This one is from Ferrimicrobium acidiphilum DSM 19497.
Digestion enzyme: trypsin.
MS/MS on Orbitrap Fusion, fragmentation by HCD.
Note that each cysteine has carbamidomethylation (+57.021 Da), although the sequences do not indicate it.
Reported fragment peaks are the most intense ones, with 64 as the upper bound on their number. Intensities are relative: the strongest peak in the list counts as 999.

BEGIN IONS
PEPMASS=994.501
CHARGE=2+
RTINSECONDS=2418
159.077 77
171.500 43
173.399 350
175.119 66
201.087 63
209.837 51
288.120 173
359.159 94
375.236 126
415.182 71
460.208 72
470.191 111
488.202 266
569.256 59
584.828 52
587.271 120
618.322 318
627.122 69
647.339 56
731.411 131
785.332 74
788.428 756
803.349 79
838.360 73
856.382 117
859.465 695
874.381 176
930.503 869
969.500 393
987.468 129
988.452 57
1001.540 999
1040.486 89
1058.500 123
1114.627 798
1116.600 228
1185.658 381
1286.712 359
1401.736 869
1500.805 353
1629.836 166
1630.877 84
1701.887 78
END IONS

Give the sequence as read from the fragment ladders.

Charge 2+ and m/z 994.501 put the neutral mass of the precursor at 1986.987 Da.

The y-ion series, read from the C-terminus, with a start of 19.018 (water plus a proton):
y1 175.119: +156.101 = R
y3 375.236: +200.117 = a gap that could be L/I + S, or T + V
y? 618.322: +243.086 = a gap that could be D + Q, or E + N, or G + W
y? 731.411: +113.089 = L/I
y? 788.428: +57.017 = G
y? 859.465: +71.037 = A
y? 930.503: +71.038 = A
y? 1001.540: +71.037 = A
y? 1114.627: +113.087 = L/I
y? 1185.658: +71.031 = A
y? 1286.712: +101.054 = T
y? 1401.736: +115.024 = D
y? 1500.805: +99.069 = V
y? 1629.836: +129.031 = E
Beyond the last y ion, up to the whole peptide (MH+): 358.16 = an unassigned stretch

In the b series, reading runs from the N-terminus and begins at a proton (1.007):
b2 159.077: +158.070 = a gap that could be A + S, or G + T
b3 288.120: +129.043 = a mass that would fit E
b4 359.159: +71.039 = A
b5 488.202: +129.043 = E
b6 587.271: +99.069 = V
b8 803.349: +216.078 = a gap that could be D + T, or E + S
b9 874.381: +71.032 = A
b10 987.468: +113.087 = L/I
b11 1058.500: +71.032 = A

Partial sequence: <158.070><129.043>AEVDTALAAAGL<243.086><200.117>R. I and L are not distinguished.

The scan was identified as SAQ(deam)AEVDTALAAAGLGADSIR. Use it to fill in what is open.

Gap 158.070 -> SA (158.069)
Gap 129.043 -> Q(deam) (129.043)
Gap 243.086 -> GAD (243.086)
Gap 200.117 -> SI (200.116)
Total: 1986.986 Da calculated, 1986.987 Da from the precursor.

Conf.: almost certain
Peak assignments: 159.08 (b2); 175.12 (y1); 201.09 (AQ(deam) internal); 288.12 (b3); 359.16 (b4); 375.24 (y3); 415.18 (AEVD internal); 460.21 (a5); 470.19 (b5-H2O); 488.20 (b5); 569.26 (b6-H2O); 584.83 (y13-NH3 2+); 587.27 (b6); 618.32 (y6); 731.41 (y7); 785.33 (b8-H2O); 788.43 (y8); 803.35 (b8); 859.47 (y9); 874.38 (b9); 930.50 (y10); 987.47 (b10); 1001.54 (y11); 1040.49 (b11-H2O); 1058.50 (b11); 1114.63 (y12); 1185.66 (y13); 1286.71 (y14); 1401.74 (y15); 1500.81 (y16); 1629.84 (y17)